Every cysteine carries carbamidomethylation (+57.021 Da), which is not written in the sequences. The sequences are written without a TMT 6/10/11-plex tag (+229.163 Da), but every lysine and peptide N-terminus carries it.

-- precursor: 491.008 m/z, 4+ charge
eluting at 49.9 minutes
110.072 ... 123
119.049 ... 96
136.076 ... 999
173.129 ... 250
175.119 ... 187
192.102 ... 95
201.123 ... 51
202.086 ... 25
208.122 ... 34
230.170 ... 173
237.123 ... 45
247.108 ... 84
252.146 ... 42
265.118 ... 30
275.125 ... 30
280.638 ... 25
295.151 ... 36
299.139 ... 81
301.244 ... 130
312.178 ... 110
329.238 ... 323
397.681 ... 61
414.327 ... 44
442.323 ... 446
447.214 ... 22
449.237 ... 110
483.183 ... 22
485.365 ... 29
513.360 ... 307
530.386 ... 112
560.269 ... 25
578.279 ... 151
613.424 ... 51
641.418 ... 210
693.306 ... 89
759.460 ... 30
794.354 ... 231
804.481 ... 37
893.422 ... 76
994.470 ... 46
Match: VLAQYYTVTDEHHR (0.99)
Chemical formula: C85[13C]4H134N23[15N]O26; Theoretical neutral mass: 1960.0006 Da; Intensity explained: 90%; Backbone bonds with an ion: 13 of 13; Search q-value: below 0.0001; Organism: Homo sapiens; Observed mass: 1960.003 Da; Order not fixed by the main ion series: none
What each peak is: 110.072 [imm H] | 136.076 [imm Y] | 173.129 [TV-28 internal] | 175.119 [y1] | 201.123 [TV internal] | 230.170 [whole tag] | 237.123 [YT-28 internal] | 247.108 [YT-18 internal] | 265.118 [YT internal] | 275.125 [HH internal] | 280.638 [y4-18^2+] | 295.151 [y2-17] | 301.244 [a1] | 312.178 [y2] | 329.238 [b1] | 397.681 [y6^2+] | 414.327 [a2] | 442.323 [b2] | 447.214 [y7^2+] | 449.237 [y3] | 483.183 [TDEH internal] | 485.365 [a3] | 513.360 [b3] | 560.269 [y4-18] | 578.279 [y4] | 613.424 [a4] | 641.418 [b4] | 693.306 [y5] | 794.354 [y6] | 804.481 [b5] | 893.422 [y7] | 994.470 [y8]

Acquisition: The sample derives from Homo sapiens. Sample details: run type: fraction series; material: cells; fraction: 3. Digestion was done with trypsin. Mass spectrometer: Q Exactive HF. Fragmentation method: HCD.